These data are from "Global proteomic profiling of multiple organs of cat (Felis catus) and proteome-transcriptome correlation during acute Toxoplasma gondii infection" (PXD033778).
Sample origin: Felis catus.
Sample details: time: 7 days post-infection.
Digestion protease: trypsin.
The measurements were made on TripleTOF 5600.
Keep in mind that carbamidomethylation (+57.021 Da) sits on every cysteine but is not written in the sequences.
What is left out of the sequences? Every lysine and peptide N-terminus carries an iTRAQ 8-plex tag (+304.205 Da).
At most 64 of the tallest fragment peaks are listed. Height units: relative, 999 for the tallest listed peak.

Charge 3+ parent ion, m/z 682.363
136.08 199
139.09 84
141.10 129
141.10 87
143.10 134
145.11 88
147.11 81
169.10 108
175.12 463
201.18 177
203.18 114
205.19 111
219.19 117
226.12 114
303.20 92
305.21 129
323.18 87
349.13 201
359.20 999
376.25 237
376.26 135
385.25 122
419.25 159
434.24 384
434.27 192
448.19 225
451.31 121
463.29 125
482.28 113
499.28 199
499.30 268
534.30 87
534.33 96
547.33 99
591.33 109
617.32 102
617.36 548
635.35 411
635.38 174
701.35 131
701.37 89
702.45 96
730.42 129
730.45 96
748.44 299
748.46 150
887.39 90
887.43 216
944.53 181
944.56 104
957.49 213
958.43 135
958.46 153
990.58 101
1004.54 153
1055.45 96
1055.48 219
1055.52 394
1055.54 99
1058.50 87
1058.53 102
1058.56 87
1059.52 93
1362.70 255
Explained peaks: 175.12 -> y1, 385.25 -> y3, 499.30 -> y4, 701.35 -> y6, 887.43 -> y8, 958.46 -> y9, 1055.52 -> y10, 376.25 -> b1, 463.29 -> b2, 534.33 -> b3, 635.35 -> b4, 748.44 -> b5, 990.58 -> b7, 482.28 -> y4-NH3, 617.36 -> b4-H2O, 730.45 -> b5-H2O, 226.12 -> internal-PAG, 305.21 -> whole tag
Interpretation: ASATIIEPAGESDNPLR [99%]
Monoisotopic mass: 2044.0744 Da; Share of listed intensity explained: 36%; Precursor neutral mass: 2044.067 Da; Residues whose order the peaks leave open: I6-E7, G10-E11, S12-D13, P15-L16